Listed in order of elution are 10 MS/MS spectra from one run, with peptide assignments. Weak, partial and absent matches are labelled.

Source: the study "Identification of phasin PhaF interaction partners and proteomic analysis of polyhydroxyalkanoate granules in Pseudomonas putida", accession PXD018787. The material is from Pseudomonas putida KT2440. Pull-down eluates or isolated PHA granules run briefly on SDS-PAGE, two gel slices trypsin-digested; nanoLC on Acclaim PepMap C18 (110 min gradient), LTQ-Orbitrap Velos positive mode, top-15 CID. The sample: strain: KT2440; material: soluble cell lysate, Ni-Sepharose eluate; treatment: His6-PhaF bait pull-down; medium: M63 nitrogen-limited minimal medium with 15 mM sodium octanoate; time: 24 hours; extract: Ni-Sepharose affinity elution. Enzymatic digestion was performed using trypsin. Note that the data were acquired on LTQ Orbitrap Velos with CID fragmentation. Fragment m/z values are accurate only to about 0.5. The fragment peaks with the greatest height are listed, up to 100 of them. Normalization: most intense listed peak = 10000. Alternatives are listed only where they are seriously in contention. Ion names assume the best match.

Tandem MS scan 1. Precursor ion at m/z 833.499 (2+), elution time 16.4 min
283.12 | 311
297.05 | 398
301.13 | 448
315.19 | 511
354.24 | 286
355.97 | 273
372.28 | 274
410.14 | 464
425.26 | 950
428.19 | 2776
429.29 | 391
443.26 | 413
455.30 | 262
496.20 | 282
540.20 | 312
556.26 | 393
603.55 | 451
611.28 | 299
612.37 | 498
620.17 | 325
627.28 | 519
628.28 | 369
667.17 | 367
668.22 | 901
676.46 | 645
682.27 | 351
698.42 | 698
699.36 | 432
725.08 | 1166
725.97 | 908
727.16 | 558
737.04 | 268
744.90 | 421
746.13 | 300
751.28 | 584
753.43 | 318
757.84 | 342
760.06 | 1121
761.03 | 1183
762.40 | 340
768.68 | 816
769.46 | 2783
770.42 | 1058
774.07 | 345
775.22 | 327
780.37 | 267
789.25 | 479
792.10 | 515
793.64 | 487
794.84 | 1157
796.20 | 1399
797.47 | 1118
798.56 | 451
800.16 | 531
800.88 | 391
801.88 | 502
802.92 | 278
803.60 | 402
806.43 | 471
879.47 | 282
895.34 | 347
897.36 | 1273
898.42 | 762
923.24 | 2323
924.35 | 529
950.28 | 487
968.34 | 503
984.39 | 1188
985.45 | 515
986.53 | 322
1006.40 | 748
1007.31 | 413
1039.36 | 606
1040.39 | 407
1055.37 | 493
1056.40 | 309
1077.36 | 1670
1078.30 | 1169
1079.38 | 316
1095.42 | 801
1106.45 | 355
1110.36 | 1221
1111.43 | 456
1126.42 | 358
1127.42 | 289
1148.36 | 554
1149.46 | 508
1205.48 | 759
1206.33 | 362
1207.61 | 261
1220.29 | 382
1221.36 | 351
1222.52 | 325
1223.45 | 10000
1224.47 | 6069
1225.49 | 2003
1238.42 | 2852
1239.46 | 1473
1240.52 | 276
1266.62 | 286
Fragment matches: b4-H2O 297.05, y4 428.19, y4+i 429.29, b6 540.20, y5 556.26, b7 611.28, y6 627.28, b15²⁺ 668.22, b8 682.27, y8 or b9 769.46, y9 or b10 897.36, b11-H2O 950.28, b11 968.34, y10 984.39, y10+i 985.45, b12 1039.36, b12+i 1040.39, y11 1055.37, y11+i 1056.40, b13 1110.36, b13+i 1111.43, y12 1126.42, y12+i 1127.42, y13-H2O 1205.48, y13-H2O+i 1206.33, y13 1223.45, y13+i 1224.47, b14 1238.42, b14+i 1239.46
Top candidate: AAATKPAASKAAAKPLAK (secure, 99%)
PTMs: none | Formula: C74H132N22O21 | Bond coverage: 9 of 17 | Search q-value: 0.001 | Source protein: Polyhydroxyalkanoate granule-associated protein GA2 (PP_5007, Q88D21) | Neutral mass: 1664.983 Da

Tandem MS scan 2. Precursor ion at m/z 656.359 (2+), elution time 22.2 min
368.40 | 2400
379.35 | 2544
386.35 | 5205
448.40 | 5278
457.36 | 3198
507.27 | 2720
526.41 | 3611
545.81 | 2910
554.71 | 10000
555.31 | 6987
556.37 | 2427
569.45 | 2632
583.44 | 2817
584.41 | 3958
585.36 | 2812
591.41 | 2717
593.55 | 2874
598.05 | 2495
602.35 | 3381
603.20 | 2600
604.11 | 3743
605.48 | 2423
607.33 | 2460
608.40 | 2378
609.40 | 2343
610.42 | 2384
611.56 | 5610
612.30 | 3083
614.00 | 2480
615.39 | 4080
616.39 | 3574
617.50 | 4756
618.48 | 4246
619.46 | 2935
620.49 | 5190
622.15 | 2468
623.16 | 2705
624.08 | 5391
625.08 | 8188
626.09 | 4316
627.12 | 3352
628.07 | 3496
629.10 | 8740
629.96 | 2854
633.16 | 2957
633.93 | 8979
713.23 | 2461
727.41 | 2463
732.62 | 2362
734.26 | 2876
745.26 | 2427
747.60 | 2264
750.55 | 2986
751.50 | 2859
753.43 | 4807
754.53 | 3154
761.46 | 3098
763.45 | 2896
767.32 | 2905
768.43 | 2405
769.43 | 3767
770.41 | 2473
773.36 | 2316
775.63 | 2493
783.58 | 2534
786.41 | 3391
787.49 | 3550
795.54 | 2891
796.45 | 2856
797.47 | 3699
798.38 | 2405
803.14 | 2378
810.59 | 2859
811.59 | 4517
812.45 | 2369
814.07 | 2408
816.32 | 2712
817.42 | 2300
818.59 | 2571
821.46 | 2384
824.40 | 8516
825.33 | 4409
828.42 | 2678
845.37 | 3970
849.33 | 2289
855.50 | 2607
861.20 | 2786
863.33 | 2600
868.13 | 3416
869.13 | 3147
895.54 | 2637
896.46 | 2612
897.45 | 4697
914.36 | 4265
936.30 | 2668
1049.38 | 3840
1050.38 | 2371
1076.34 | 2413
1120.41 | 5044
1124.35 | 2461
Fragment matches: no assignments
Top candidate: unknown
Neutral mass: 1310.703 Da

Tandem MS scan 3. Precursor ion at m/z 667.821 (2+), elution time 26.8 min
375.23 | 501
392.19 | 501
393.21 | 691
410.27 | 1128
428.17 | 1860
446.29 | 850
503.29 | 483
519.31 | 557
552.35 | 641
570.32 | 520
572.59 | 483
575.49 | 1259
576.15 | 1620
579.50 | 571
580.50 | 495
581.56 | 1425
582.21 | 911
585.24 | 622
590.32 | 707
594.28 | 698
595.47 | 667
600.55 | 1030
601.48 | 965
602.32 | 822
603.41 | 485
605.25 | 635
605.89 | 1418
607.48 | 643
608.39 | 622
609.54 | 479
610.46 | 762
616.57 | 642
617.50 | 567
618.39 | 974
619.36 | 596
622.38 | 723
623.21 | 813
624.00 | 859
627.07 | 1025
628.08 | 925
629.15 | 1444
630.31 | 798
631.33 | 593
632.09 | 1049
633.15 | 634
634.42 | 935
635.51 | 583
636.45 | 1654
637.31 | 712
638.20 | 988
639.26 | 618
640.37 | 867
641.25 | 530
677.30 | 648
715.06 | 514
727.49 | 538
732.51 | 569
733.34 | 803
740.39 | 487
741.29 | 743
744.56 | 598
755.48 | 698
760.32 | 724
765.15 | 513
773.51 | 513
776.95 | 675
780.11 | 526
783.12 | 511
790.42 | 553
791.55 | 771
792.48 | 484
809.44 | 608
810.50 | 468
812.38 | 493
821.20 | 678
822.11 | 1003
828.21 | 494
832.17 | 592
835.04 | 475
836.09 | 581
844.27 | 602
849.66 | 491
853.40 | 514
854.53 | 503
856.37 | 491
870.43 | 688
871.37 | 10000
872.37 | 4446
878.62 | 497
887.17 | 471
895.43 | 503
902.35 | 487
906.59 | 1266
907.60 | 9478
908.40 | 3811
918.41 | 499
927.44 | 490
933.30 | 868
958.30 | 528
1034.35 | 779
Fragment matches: no assignments
Top candidate: unassigned
Neutral mass: 1333.627 Da

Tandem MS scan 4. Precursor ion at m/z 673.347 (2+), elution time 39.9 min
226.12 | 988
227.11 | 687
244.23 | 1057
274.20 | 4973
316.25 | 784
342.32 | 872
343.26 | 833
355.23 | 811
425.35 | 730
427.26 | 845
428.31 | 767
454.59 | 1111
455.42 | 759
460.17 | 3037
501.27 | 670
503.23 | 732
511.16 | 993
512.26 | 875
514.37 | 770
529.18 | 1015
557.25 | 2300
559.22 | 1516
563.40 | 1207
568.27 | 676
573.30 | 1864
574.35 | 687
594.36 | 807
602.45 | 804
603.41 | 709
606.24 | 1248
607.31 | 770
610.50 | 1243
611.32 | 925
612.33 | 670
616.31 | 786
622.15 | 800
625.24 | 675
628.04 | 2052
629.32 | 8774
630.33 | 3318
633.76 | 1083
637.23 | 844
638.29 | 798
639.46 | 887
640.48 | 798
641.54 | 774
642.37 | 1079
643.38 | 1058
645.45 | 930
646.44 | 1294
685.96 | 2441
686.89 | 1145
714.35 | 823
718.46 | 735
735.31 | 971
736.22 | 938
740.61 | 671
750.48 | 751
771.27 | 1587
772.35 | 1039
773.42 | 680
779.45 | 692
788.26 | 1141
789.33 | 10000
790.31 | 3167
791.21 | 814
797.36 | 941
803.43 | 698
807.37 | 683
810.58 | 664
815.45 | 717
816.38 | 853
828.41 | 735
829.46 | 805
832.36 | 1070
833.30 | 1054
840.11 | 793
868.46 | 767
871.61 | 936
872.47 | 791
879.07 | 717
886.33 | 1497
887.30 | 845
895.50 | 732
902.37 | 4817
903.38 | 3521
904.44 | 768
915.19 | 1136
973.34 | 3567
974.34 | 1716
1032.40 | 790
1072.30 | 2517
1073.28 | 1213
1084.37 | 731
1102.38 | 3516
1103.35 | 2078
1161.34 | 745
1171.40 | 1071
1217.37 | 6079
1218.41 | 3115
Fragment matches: b2-H2O 226.12, b2 244.23, y2 274.20, y4 460.17, a5 529.18, b5 557.25, y5 573.30, y5+i 574.35, y7-H2O 771.27, y7 789.33, y7+i 790.31, b8-H2O 868.46, b8 886.33, b8+i 887.30, y8 902.37, y8+i 903.38, y9 973.34, y9+i 974.34, b10 1072.30, b10+i 1073.28, y10-H2O 1084.37, y10 1102.38, y10+i 1103.35, b11 1171.40, y11 1217.37, y11+i 1218.41
Top candidate: KDEALDTLGEVR (secure, 99%)
PTMs: none | Formula: C56H96N16O22 | Bond coverage: 9 of 11 | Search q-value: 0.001 | Source protein: Poly granule-associated protein (PP_5008, Q88D20) | Neutral mass: 1344.679 Da

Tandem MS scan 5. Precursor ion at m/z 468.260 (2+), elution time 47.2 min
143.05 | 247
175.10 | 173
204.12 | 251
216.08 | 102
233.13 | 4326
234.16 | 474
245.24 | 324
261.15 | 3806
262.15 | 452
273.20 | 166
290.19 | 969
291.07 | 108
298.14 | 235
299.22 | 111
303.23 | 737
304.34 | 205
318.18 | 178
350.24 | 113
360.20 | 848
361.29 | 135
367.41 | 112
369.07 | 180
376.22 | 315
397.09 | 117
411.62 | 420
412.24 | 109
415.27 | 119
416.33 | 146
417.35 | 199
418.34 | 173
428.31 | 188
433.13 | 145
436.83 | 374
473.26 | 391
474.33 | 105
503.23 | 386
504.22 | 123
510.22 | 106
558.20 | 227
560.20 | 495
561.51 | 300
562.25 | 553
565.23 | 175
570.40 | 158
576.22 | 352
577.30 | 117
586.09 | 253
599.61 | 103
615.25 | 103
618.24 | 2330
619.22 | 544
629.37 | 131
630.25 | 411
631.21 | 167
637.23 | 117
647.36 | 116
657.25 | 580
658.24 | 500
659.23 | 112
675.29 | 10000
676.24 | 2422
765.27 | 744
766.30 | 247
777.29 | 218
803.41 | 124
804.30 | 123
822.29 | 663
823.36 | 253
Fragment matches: no assignments
Top candidate: unassigned
Neutral mass: 934.505 Da

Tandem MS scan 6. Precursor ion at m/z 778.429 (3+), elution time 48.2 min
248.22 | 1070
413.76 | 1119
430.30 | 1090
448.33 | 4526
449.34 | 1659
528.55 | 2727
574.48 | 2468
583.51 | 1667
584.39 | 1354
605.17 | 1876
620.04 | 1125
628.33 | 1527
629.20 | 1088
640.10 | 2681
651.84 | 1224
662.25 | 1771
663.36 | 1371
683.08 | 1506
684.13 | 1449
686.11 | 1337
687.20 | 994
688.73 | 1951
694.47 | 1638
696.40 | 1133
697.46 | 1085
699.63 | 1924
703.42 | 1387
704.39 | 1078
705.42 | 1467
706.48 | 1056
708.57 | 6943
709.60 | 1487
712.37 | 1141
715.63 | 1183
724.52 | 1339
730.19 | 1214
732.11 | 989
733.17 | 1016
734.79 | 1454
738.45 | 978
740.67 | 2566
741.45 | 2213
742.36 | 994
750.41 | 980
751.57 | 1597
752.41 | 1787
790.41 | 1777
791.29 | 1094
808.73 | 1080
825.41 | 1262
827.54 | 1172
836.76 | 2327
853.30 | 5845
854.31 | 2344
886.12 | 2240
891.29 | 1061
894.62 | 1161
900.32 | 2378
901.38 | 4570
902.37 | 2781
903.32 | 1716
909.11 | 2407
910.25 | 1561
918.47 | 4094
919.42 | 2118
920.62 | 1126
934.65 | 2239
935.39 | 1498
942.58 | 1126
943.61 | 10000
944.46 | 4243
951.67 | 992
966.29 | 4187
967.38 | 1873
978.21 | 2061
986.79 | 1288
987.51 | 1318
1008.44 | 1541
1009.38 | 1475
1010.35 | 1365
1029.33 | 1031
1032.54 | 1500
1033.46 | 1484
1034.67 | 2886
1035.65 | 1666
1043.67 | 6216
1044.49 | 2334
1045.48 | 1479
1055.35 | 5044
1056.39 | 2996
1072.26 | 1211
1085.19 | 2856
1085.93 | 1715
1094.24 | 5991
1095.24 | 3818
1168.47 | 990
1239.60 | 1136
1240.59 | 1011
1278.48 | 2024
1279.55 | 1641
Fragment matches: y4 448.33, y4+i 449.34, b11²⁺ 583.51, y6 662.25, b13²⁺ 708.57, y7 790.41, y7+i 791.29, b8 853.30, b8+i 854.31, b16²⁺ 886.12, y8 918.47, y8+i 919.42, b17²⁺ 943.61, b9 966.29, b9+i 967.38, b18²⁺ 986.79, y18²⁺ 1032.54, b19²⁺ 1043.67, y9 1055.35, y9+i 1056.39, b20²⁺ 1094.24, y10 1168.47, y11 1239.60, y11+i 1240.59, b12 1278.48, b12+i 1279.55
Top candidate: LGVPSRNEIKALHQQVDSLTK (secure, 99%)
PTMs: none | Formula: C101H173N31O32 | Bond coverage: 14 of 20 | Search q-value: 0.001 | Source protein: Polyhydroxyalkanoate granule-associated protein GA2 (PP_5007, Q88D21) | Neutral mass: 2332.265 Da

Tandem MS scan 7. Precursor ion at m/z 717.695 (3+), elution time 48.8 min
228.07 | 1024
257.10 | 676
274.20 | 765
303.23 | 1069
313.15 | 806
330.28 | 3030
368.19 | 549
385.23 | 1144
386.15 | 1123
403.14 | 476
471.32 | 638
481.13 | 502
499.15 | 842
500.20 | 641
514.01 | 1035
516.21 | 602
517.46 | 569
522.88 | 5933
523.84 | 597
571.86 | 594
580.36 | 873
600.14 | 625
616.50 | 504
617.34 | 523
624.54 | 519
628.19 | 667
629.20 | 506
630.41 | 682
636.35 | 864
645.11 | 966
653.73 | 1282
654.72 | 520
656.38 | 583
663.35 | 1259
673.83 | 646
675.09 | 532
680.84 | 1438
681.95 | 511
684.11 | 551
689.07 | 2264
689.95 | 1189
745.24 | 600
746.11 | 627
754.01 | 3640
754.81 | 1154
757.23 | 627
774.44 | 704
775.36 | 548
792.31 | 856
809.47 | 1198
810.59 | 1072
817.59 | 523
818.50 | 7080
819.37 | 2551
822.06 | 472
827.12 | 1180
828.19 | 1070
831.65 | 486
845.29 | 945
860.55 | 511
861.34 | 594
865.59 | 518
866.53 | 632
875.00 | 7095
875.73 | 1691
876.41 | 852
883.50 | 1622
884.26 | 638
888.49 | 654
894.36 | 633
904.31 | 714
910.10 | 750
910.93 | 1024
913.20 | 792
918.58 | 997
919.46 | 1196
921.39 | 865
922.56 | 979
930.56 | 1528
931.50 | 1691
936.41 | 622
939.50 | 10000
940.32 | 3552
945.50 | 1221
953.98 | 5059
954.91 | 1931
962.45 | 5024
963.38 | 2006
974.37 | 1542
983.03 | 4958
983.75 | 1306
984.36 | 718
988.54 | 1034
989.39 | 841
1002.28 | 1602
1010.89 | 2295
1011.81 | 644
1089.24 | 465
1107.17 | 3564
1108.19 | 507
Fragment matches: b2 274.20, b3-H2O 385.23, b3 403.14, b4 516.21, y9²⁺ 522.88, y10²⁺ 580.36, b5 or y11-H2O²⁺ 645.11, y13²⁺ 754.01, b6 774.44, y14²⁺ 818.50, b7 845.29, y15²⁺ 875.00, y16²⁺ 939.50, b16²⁺ 945.50, y17²⁺ 983.03
Top candidate: WSELEEAFDKRLNSAISR (secure, 99%)
PTMs: none | Formula: C94H147N27O31 | Bond coverage: 10 of 17 | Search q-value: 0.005 | Source protein: Polyhydroxyalkanoate granule-associated protein GA2 (PP_5007, Q88D21) | Neutral mass: 2150.063 Da

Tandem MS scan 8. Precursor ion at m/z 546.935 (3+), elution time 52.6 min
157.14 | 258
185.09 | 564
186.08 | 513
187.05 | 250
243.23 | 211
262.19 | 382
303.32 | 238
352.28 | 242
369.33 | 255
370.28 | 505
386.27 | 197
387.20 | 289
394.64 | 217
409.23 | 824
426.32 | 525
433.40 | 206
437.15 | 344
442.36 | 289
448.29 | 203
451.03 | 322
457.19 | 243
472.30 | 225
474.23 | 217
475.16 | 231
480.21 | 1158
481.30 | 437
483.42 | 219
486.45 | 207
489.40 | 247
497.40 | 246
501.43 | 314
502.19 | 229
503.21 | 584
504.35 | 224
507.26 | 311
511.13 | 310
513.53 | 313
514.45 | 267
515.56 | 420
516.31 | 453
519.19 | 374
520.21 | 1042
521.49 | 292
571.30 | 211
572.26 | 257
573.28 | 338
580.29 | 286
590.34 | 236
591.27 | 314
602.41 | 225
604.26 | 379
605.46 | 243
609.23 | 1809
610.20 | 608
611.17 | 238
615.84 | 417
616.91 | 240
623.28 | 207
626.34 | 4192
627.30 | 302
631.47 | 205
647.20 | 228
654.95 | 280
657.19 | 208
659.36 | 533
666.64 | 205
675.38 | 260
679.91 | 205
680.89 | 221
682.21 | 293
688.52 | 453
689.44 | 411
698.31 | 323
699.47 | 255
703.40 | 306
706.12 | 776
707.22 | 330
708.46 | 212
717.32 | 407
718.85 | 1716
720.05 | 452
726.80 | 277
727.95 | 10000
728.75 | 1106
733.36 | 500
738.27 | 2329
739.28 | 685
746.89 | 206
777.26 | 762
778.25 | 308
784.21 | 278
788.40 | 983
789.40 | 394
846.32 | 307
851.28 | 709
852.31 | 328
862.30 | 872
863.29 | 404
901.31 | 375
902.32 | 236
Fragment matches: no assignments
Top candidate: unidentified
Neutral mass: 1637.783 Da

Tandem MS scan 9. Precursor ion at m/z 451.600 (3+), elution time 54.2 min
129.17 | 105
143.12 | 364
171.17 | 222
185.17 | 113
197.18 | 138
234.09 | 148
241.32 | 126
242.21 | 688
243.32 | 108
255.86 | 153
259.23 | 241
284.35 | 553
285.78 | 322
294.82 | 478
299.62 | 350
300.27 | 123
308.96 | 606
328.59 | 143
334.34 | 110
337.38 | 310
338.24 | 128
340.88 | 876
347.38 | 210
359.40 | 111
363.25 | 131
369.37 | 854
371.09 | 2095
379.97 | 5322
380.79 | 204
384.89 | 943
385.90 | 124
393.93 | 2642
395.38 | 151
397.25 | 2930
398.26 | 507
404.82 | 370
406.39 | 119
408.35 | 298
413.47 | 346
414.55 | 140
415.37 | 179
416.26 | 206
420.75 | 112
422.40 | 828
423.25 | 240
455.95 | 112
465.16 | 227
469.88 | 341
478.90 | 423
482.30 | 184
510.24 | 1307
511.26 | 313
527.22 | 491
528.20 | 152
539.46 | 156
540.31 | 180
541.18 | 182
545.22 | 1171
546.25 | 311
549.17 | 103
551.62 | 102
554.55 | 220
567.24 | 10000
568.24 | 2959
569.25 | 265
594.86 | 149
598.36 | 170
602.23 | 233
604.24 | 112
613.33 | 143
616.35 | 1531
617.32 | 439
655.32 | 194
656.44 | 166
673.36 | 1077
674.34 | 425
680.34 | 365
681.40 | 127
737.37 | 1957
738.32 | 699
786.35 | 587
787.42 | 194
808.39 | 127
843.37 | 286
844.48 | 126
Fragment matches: a2 143.12, b2 171.17, b7²⁺ 340.88, y3-H2O 371.09, y6-H2O²⁺ 384.89, y6²⁺ 393.93, b8²⁺ 404.82, y4-H2O 527.22, y4-H2O+i 528.20, y4 545.22, y4+i 546.25, b6 567.24, b6+i 568.24, y5 673.36, y5+i 674.34, b7 680.34, b7+i 681.40, y6 786.35, y6+i 787.42
Top candidate: AVDPALLQRIEK (probable, 95%)
PTMs: none | Formula: C60H105N17O18 | Bond coverage: 4 of 11 | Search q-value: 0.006 | Source protein: ImpA N-terminal domain-containing protein (PP_2626, Q88JM3) | Neutral mass: 1351.778 Da

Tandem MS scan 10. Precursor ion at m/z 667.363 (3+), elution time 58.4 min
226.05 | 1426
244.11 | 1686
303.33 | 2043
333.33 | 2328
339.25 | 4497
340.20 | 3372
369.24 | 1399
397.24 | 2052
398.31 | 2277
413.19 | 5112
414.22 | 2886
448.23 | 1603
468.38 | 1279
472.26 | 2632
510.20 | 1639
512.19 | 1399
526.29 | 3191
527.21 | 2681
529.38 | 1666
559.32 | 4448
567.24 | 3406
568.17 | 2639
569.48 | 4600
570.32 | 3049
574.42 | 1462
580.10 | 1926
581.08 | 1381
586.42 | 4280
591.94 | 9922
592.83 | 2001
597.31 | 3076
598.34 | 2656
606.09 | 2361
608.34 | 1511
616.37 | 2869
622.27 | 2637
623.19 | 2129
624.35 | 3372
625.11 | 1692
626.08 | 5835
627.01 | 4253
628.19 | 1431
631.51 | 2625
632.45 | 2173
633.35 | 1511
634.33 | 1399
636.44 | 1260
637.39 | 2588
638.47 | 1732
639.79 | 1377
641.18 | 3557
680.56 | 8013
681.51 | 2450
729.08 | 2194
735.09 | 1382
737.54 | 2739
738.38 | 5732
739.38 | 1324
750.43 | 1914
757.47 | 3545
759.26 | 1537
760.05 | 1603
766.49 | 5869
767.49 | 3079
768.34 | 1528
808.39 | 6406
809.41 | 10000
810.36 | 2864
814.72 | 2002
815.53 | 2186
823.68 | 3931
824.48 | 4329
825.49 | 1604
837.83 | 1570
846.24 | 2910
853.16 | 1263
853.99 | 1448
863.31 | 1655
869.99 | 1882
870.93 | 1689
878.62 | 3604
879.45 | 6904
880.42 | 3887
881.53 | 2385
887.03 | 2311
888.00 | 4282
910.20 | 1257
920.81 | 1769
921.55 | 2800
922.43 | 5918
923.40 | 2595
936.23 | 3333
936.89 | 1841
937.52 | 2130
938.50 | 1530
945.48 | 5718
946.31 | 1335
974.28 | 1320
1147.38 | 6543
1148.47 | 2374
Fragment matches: no assignments
Top candidate: unknown
Neutral mass: 1999.067 Da